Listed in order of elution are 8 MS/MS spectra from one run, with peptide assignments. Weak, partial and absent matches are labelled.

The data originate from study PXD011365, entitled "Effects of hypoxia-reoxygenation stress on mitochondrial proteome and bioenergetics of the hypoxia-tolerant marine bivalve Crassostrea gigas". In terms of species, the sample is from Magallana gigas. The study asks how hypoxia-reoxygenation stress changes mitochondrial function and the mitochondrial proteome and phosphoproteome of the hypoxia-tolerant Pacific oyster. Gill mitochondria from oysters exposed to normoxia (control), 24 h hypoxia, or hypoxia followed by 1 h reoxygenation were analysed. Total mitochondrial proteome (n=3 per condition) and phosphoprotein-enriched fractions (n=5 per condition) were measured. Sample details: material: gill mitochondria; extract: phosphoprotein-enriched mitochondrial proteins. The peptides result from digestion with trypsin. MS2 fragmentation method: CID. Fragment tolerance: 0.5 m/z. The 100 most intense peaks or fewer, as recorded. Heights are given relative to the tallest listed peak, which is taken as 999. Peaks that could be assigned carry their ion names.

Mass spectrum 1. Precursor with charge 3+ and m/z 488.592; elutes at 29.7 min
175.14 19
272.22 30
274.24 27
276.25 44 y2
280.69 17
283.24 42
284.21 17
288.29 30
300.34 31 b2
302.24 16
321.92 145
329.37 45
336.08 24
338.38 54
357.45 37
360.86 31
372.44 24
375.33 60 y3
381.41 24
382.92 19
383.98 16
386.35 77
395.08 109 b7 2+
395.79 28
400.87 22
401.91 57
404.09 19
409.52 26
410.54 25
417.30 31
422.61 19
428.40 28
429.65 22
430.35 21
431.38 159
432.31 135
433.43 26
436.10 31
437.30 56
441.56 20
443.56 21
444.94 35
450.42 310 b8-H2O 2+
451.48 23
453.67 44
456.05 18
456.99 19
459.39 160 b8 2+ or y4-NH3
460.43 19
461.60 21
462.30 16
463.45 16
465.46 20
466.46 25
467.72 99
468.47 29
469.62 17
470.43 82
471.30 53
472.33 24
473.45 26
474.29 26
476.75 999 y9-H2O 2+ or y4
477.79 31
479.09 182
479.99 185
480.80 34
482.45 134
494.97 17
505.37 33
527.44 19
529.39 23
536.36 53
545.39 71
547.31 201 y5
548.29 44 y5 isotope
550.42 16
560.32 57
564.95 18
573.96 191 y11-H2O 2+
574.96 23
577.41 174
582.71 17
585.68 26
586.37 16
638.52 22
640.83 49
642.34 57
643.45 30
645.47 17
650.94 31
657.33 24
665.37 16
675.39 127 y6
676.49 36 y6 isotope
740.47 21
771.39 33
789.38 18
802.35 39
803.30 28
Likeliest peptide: LE[+57.0215]HGPPTQATVTR - 55%; else LEH[+57.0215]GPPTQATVTR - 15%; else something unlisted - 30%
Too few site-determining ions to place the modification firmly.
Observed mass: 1462.754 Da

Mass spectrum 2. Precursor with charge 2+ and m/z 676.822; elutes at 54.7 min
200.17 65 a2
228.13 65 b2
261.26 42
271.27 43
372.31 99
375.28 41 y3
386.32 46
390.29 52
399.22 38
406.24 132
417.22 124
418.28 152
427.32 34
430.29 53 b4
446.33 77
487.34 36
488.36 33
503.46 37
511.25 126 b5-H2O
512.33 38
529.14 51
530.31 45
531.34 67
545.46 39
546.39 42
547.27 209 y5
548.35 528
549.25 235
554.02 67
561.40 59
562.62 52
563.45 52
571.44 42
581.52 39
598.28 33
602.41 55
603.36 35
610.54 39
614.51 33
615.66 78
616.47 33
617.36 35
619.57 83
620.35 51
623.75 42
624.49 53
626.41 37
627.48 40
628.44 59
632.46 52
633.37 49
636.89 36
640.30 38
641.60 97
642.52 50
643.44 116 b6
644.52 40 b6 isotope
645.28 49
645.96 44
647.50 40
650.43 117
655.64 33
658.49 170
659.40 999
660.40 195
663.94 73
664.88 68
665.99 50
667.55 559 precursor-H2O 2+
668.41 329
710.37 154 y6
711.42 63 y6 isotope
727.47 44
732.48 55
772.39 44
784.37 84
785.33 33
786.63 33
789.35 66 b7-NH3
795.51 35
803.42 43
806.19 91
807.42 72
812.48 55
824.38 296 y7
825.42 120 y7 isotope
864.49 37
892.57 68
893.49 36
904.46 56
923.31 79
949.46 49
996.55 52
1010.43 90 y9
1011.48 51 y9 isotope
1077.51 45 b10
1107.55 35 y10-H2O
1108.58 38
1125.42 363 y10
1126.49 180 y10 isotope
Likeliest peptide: NIDSVNYN[+0.9840]GVTR - 90%
Observed mass: 1351.629 Da

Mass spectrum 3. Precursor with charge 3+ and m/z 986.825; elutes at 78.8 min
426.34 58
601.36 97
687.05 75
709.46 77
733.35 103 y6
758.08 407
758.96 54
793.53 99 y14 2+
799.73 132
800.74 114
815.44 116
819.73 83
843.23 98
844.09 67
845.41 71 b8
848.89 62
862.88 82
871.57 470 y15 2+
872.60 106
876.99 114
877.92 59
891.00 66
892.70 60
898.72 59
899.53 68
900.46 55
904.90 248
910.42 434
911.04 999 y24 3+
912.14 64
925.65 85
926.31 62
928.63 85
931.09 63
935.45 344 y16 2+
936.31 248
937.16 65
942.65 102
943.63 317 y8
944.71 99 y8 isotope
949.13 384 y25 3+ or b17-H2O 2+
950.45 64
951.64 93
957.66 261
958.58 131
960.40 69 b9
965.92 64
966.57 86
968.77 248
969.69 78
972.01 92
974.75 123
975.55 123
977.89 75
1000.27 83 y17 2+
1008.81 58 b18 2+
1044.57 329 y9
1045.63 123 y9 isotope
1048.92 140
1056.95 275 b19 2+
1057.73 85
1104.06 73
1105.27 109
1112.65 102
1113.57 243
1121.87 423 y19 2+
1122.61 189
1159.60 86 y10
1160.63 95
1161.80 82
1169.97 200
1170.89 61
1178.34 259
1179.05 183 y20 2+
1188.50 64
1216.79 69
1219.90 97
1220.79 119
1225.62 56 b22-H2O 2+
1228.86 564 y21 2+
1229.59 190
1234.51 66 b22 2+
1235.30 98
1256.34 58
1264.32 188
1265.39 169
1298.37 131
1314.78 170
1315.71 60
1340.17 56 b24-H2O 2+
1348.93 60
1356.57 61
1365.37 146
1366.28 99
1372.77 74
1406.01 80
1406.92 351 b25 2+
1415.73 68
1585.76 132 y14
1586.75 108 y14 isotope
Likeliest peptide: IDTTATLEN[+0.9840]EKRPEAEDTPLLEQTDK - 45%; else IDTTATLENEKRPEAEDTPLLEQTDK isolated at M+1 - 45%
The extra dalton could be deamidation or an isotope peak.
Observed mass: 2957.453 Da

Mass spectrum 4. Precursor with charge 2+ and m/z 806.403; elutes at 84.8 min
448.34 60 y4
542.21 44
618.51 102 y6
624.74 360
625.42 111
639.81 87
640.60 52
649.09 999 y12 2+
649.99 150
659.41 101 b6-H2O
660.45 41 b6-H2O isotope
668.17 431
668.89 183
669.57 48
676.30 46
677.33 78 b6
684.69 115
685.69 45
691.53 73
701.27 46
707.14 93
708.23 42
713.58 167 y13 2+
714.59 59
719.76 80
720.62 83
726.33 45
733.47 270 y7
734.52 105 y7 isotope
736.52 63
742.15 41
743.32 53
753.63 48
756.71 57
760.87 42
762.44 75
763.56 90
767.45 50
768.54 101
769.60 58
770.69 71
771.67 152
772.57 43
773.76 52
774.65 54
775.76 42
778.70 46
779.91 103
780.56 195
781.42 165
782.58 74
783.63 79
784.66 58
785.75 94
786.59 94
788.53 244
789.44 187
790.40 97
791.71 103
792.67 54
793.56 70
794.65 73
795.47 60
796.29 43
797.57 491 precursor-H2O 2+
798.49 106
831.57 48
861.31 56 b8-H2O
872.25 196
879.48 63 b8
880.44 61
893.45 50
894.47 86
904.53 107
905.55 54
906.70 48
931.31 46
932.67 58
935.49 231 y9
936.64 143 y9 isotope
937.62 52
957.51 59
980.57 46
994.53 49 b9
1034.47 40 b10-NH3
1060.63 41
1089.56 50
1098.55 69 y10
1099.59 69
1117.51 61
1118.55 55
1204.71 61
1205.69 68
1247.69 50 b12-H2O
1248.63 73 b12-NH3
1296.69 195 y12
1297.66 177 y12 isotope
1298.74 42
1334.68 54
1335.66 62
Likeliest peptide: VSEPTYMAN[+0.9840]GITLSK - 98%
Observed mass: 1610.791 Da

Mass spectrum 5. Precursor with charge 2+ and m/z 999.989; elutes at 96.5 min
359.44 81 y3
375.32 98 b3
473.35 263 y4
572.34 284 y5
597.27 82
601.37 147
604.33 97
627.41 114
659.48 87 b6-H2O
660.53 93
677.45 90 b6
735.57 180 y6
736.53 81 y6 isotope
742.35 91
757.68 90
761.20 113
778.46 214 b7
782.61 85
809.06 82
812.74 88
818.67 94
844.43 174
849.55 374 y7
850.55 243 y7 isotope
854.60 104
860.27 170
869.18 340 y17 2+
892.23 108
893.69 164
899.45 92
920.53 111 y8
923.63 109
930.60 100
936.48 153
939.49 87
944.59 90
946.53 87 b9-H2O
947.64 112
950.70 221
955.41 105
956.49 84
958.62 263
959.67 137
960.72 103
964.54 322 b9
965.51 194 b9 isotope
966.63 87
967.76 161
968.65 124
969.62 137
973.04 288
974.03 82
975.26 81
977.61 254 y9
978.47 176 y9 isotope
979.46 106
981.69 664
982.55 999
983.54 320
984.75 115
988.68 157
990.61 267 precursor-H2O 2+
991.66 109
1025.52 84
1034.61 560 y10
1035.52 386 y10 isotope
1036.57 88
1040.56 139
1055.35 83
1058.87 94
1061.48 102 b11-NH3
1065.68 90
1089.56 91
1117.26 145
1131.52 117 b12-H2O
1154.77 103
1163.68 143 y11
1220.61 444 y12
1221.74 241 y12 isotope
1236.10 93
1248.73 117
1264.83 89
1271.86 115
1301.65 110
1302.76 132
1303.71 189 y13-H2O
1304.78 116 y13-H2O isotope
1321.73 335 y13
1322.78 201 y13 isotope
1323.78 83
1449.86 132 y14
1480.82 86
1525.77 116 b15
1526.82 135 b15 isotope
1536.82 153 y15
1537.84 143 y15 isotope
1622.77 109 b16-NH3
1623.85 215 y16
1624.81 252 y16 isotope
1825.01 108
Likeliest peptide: NFLSSQTGEGGANYVNALR isolated at M+1 - 99%
Observed mass: 1997.963 Da (M+1 peak)

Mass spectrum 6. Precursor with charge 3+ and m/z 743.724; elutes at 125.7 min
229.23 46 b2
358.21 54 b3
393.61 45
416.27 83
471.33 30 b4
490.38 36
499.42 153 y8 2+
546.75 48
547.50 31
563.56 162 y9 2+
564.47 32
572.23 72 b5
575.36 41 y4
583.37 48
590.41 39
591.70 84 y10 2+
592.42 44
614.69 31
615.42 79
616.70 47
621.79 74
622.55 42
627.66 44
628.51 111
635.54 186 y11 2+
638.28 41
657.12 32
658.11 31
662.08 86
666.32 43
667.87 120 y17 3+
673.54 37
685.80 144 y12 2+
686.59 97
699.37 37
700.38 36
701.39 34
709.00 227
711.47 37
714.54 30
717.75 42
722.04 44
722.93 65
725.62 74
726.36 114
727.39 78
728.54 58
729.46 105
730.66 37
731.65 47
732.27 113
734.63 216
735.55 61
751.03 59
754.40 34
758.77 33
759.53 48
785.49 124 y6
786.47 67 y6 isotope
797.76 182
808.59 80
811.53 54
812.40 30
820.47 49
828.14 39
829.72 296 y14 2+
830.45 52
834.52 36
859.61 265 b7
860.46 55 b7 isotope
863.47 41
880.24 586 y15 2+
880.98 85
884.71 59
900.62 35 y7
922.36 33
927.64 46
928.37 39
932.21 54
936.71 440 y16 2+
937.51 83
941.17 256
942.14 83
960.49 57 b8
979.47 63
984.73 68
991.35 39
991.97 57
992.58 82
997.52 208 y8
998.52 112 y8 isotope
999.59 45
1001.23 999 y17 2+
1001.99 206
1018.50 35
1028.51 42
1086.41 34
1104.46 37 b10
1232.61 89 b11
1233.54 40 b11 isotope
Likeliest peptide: DIELTC[+71.0371]ITSGKPDPIITWR - 75%; else something unlisted - 25%
Observed mass: 2228.150 Da

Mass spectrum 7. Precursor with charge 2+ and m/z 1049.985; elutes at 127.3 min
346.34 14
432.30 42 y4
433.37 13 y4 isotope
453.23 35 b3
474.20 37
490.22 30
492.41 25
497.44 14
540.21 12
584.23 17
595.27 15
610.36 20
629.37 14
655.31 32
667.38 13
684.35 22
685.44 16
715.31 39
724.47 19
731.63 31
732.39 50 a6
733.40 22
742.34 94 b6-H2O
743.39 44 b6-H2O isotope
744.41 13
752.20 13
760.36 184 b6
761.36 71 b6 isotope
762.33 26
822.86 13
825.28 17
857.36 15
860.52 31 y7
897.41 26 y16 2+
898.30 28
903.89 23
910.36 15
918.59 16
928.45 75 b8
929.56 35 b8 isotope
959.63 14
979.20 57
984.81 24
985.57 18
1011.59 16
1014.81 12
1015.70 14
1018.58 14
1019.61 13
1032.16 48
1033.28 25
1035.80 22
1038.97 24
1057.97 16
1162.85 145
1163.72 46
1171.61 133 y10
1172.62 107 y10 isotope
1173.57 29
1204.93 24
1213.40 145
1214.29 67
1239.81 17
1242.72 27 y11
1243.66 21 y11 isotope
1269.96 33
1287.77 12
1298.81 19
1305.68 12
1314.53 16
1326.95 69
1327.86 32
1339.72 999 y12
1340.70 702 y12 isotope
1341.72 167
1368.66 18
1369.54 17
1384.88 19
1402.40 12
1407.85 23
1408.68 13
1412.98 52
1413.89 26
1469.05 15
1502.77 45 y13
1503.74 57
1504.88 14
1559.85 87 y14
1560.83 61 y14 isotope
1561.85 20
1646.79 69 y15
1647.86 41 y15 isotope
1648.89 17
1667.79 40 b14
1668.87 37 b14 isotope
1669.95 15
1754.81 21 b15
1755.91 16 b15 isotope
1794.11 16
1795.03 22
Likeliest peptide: C[+71.0371]MFSGYPAPDVEWISPTK - 75%; else something unlisted - 25%
Observed mass: 2097.955 Da

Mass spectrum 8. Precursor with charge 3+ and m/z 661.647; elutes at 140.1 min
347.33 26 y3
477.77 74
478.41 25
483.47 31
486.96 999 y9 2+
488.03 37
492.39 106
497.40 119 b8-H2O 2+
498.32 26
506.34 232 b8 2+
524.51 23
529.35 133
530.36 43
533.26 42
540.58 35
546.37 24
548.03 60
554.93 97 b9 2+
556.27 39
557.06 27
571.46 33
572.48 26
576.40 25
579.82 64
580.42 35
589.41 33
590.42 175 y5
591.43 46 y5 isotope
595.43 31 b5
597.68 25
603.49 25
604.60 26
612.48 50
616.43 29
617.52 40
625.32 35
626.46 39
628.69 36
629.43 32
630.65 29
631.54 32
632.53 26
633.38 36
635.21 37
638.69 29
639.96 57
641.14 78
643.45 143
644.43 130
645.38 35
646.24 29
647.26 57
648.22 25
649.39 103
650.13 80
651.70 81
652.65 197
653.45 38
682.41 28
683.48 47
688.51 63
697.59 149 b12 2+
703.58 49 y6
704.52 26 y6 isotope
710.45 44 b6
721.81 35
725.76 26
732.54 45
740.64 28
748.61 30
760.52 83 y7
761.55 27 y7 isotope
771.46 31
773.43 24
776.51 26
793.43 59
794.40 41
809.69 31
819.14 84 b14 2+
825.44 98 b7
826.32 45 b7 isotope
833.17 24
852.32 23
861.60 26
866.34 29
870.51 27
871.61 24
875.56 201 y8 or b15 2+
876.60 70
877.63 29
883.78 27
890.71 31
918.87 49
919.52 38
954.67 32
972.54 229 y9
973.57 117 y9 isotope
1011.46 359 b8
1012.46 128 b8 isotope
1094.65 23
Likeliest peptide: DTHQLDDWPN[+0.9840]GLGWLSK - 98%
Observed mass: 1981.919 Da